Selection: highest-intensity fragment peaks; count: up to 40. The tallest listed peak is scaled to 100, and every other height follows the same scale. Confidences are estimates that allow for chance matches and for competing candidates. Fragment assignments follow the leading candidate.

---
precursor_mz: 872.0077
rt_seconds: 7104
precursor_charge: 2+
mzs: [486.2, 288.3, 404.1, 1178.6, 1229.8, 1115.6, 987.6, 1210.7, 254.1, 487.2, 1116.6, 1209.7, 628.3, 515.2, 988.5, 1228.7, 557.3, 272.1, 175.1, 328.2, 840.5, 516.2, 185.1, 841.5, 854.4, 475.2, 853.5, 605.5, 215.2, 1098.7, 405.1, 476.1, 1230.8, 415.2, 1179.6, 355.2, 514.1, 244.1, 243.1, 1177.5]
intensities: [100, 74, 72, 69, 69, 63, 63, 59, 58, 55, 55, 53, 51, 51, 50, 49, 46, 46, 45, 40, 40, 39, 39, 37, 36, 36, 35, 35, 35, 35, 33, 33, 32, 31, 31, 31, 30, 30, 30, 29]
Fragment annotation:
ion	m/z
y11	1229.8
b10	1115.6
y9	987.6
y10	1116.6
y6	628.3
y5	515.2
y9 M+1	988.5
b11	1228.7
y1	175.1
y8	840.5
a2	215.2
y11 M+1	1230.8
b4	415.2
b5	514.1
b2	243.1
Top candidate: IEDGVLQ(deam)FLVLLVAGR (prob. 65%) / IEDGVLQFLVLLVAGR with an M+1 precursor (prob. 25%)
Either deamidation, or the instrument picked a heavier isotope.
Protein: Collagen alpha-3(VI) chain (COL6A3, P12111) | Residues: 936-951

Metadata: The sample was taken from Homo sapiens. Experimental condition: material: skeletal muscle biopsy; clinical group: healthy (no neuromuscular disorder); extract: whole tissue protein lysate, tryptic digest. Protease used: trypsin. Precursors were fragmented using HCD; instrument: Orbitrap Fusion Lumos. Fragment m/z values are accurate only to about 0.5.